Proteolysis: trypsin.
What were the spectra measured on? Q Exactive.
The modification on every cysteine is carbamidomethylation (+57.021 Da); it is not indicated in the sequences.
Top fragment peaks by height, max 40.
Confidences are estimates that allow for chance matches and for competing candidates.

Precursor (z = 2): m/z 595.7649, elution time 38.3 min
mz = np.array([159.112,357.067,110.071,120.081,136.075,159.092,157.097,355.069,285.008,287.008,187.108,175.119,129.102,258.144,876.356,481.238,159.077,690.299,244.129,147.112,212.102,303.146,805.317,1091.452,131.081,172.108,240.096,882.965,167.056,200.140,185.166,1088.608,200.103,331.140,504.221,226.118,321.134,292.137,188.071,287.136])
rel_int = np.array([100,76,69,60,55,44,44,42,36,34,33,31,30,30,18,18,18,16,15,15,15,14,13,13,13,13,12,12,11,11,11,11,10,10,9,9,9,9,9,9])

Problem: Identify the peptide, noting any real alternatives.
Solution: VGSAADWSNHF (0.99)

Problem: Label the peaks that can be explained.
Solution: 303.15 -> y2 +HF, 504.22 -> y4 +SN, 690.30 -> y5 +W, 876.36 -> y7 +AD, 1091.45 -> y10 +GSA, 157.10 -> b2 +VG, 244.13 -> b3 +S, 226.12 -> b3-H2O, 129.10 -> a2, 287.14 -> int(GSAA), 110.07 -> imm. H, 120.08 -> imm. F, 159.09 -> imm. W

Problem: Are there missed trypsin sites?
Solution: No, none.